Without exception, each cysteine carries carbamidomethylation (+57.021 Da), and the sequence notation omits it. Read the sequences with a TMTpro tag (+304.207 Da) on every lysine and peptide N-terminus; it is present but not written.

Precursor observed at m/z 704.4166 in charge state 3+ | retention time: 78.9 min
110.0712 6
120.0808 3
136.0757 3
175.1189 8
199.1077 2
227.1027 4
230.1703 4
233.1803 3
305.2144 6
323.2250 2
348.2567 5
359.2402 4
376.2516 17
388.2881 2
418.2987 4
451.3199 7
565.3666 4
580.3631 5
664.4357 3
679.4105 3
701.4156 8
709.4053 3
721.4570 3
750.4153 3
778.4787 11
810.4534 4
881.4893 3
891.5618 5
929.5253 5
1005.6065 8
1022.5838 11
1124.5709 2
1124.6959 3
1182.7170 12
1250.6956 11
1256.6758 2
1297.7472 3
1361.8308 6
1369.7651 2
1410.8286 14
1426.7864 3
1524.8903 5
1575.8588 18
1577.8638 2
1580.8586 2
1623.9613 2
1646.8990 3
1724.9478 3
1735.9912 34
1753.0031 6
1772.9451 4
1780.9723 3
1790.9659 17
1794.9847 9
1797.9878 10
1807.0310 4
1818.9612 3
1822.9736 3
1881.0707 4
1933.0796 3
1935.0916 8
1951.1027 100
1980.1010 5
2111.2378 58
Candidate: APLDLDKYVEIAR
How sure: 0.99
Mods: only the fixed ones; Precursor error: -0.2 ppm; Intensity explained: 38%; Measured neutral mass: 2110.228 Da; Residues whose order the peaks leave open: P2-D4, I11-A12
Fragment ions:
175.1189 → y1 +R
359.2402 → y3 +IA
750.4153 → y6 +YVE
1182.7170 → y7 +K
1297.7472 → y8 +D
1410.8286 → y9 +L
1735.9912 → y12 +PLD
376.2516 → b1 +A
701.4156 → b4 +PLD
929.5253 → b6 +LD
1361.8308 → b7 +K
1524.8903 → b8 +Y
1623.9613 → b9 +V
1753.0031 → b10 +E
348.2567 → a1
2111.2378 → p
136.0757 → immonium Y
305.2144 → intact tag
Likely co-fragmented peptide: IFVGGLNPEATEEK, charge 3, m/z 704.73; its peaks: y1 451.3199, b2 565.3666, y2 580.3631, b3 664.4357, y3 709.4053, b4 721.4570, b5 778.4787, y4 810.4534, y5 881.4893, b6 891.5618, b7 1005.6065

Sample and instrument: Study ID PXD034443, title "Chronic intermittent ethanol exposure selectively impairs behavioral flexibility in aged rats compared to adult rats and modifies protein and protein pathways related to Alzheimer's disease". The biological material was derived from Rattus norvegicus. Conditions of this sample: material: hippocampus; time: aged (70 weeks old at start); tmt mix: ethanol gavage and water gavage rats; fraction: 7. Digestion: trypsin. Instrument | Q Exactive HF.